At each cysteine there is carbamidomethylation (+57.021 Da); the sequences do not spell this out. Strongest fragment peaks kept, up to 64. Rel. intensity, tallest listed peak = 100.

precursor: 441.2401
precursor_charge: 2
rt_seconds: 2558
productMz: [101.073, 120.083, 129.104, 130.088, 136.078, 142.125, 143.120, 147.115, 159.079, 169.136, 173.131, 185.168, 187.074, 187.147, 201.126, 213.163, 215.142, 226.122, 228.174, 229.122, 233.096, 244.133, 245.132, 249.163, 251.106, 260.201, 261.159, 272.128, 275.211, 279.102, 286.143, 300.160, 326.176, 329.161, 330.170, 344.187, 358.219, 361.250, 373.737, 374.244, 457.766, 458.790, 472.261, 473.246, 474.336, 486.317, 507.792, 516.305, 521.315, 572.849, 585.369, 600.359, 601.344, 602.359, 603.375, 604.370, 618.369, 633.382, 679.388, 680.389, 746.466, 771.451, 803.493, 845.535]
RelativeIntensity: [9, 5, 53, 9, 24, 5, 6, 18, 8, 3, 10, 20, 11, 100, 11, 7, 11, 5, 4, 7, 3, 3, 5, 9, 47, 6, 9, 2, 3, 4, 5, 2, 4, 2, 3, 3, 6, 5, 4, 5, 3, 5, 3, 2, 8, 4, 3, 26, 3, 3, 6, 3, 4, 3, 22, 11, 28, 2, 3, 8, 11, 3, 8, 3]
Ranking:
#1 DYELTIK - 0.99
Monoisotopic mass: 880.4542 Da
Error: +13.0 ppm
Backbone bonds with an ion: 5 of 6
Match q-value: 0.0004
Neutral mass: 880.466 Da
Residues whose order the peaks leave open: D1-Y2
Labelled peaks: 129.104 is y1-H2O | 130.088 is y1-NH3 | 136.078 is imm Y | 147.115 is y1 | 251.106 is a2 | 260.201 is y2 | 279.102 is b2 | 326.176 is int ELT-H2O | 344.187 is int ELT | 361.250 is y3 | 474.336 is y4 | 585.369 is y5-H2O | 603.375 is y5

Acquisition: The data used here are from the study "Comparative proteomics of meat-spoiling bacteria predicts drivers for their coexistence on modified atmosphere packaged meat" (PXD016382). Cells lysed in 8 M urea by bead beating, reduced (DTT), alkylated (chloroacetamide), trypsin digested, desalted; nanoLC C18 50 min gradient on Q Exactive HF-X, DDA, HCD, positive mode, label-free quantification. The sample: material: bacterial cells; medium: meat simulation medium; time: exponential growth phase. The peptides come from proteins digested with trypsin. Instrument = Q Exactive HF-X; fragmentation = HCD.